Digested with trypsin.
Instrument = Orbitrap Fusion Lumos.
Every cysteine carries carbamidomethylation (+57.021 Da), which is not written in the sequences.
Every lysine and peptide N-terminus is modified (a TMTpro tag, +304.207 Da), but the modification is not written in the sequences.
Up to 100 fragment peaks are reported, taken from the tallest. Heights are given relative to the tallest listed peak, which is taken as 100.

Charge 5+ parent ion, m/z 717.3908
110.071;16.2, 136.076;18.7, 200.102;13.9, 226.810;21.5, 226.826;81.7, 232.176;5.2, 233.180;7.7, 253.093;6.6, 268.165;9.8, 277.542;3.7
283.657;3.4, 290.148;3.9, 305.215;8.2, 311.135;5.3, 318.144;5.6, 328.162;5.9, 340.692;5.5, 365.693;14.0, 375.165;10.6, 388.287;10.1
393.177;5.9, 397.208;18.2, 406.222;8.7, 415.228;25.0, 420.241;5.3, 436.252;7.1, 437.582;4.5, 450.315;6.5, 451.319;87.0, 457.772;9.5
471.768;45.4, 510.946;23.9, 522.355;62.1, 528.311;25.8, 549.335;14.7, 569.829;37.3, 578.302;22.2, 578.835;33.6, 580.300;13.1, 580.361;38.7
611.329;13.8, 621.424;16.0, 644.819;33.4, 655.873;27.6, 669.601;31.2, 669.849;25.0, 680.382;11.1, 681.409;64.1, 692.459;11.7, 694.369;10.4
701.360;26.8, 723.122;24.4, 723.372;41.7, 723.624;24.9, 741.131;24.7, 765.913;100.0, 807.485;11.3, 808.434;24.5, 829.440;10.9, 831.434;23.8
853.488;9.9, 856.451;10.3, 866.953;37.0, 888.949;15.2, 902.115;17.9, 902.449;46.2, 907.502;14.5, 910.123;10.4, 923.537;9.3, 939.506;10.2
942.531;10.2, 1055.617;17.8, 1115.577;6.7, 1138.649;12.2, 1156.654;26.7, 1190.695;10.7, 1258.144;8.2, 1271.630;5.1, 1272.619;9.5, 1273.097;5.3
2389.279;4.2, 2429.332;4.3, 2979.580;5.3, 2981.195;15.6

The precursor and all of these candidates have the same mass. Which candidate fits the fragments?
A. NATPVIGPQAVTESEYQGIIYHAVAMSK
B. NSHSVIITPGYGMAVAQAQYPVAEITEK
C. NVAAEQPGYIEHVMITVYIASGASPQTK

B - NSHSVIITPGYGMAVAQAQYPVAEITEK.

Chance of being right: 0.99
Labelled peaks: immonium H (110.07); immonium Y (136.08); int(AQ) (200.10); int(PVA) (268.17); whole tag (305.22); int(PGY) (318.14); int(QAQ) (328.16); b4²⁺ (365.69); int(PGYG) (375.17); int(PVAE) (397.21); b5-H2O²⁺ (406.22); b5²⁺ (415.23); y1 (451.32); b6²⁺ (471.77); b7²⁺ (528.31); b8-H2O²⁺ (569.83); b8²⁺ (578.84); y2 (580.36); b10²⁺ (655.87); y3 (681.41); b12²⁺ (765.91); b5 (829.44); b13²⁺ (831.43); b14²⁺ (866.95); y5 (923.54); b6 (942.53); b7 (1055.62); b19²⁺ (1115.58); b8-H2O (1138.65); b8 (1156.65); y8 (1190.70)